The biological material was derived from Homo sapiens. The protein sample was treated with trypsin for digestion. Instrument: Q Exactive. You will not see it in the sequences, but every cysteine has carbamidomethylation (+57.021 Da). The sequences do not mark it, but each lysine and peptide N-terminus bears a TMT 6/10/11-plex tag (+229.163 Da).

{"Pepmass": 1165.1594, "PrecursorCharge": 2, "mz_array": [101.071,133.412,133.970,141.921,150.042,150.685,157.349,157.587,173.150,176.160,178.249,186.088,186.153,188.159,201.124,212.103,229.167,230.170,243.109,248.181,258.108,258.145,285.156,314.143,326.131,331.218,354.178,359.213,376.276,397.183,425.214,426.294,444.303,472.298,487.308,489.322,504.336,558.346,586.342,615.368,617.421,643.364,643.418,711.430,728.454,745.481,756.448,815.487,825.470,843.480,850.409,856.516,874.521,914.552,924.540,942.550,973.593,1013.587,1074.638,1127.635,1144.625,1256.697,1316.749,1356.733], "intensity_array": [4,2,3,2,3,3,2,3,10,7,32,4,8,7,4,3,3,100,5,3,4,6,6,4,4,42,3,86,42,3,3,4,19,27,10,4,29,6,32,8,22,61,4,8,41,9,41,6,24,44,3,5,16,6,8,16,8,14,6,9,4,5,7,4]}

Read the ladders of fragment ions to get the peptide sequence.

The 2+ precursor ion, m/z 1165.1594, has neutral mass 2328.304 Da.

y ions read from the C-terminal end; the starting point is water plus a proton (19.018):
y1 376.276: +357.258 = K(+229.16)
y2 504.336: +128.060 = Q
y3 617.421: +113.085 = L/I
y4 745.481: +128.060 = Q
y5 874.521: +129.040 = E
y6 973.593: +99.072 = V
y7 1074.638: +101.045 = T
y9 1316.749: +242.111 = possibly E + L/I, or N + Q
Delta (MH+ - last y): 1012.56 = an unread stretch

b series, read from the N-terminus, beginning at a proton (1.007):
b1 359.213: +358.206 = E with the terminal +229.16
b2 472.298: +113.085 = L/I
b3 586.342: +114.044 = N
b4 643.364: +57.022 = G
b5 756.448: +113.084 = L/I
b6 843.480: +87.032 = S
b7 942.550: +99.070 = V
b8 1013.587: +71.037 = A
b9 1127.635: +114.048 = N
b11 1356.733: +229.098 = possibly Q + T

The complement of y 1074.638 lies 128.05 from b 1127.635: Q

The peptide matched here is EINGISVANQTVEQLQK; its mass is calculated as 2328.305 Da. These steps cannot tell L from I.

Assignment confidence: firm, 99%
Annotated peaks:
230.170,tag ion
359.213,b1
643.364,b4
843.480,b6
331.218,a1
376.276,y1
756.448,b5
728.454,y4-NH3
586.342,b3
504.336,y2
472.298,b2
825.470,b6-H2O
617.421,y3
444.303,a2
874.521,y5
942.550,b7
1013.587,b8
487.308,y2-NH3
1127.635,b9
745.481,y4
615.368,a4
924.540,b7-H2O
973.593,y6
1316.749,y9
285.156,int. ING
558.346,a3
815.487,a6
1074.638,y7
914.552,a7
258.145,int. GIS
243.109,int. NQ
856.516,y5-H2O
101.071,immonium Q
201.124,int. IS
186.088,int. AN
1356.733,b11
258.108,int. EQ